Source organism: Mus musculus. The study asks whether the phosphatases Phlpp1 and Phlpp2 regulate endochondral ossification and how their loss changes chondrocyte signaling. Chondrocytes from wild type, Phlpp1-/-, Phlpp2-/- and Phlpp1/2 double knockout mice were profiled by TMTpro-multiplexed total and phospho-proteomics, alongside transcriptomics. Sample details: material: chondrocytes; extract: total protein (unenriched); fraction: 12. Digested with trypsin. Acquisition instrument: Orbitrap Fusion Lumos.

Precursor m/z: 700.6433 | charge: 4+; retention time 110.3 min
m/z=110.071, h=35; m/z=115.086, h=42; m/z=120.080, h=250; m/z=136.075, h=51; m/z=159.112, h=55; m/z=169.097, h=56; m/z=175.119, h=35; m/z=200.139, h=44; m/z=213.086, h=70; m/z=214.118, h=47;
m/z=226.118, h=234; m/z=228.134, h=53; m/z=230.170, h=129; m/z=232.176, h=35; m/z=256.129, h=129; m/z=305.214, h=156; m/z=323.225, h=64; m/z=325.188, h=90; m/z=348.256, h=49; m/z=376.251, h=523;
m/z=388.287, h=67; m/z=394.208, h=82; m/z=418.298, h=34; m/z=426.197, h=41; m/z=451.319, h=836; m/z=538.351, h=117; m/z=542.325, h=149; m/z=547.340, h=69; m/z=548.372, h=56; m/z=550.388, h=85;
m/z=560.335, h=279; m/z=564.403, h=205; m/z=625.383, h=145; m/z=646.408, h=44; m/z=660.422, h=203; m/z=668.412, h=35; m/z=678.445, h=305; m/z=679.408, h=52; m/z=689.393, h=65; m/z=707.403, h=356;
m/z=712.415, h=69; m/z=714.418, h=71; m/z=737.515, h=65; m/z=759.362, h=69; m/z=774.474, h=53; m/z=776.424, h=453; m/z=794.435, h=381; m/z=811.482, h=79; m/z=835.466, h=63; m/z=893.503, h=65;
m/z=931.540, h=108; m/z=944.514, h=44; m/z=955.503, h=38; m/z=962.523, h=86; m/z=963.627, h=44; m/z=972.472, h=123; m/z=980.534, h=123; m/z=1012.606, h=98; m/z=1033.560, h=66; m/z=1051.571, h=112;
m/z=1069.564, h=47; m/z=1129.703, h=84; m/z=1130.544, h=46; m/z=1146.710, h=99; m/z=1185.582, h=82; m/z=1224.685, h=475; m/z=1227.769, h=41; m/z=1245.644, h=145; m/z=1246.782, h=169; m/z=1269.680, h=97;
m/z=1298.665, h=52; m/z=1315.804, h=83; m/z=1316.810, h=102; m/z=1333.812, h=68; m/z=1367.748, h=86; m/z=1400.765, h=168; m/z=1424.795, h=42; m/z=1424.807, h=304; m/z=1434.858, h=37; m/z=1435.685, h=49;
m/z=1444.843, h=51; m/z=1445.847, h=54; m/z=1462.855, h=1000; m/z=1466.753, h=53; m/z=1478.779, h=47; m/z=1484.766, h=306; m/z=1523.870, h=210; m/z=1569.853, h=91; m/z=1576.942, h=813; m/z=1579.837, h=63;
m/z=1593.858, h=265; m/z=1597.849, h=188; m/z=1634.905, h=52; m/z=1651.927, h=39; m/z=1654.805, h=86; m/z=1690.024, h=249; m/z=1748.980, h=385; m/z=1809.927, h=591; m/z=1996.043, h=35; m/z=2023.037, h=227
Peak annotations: none made
Match: unidentified
Measured neutral mass: 2798.544 Da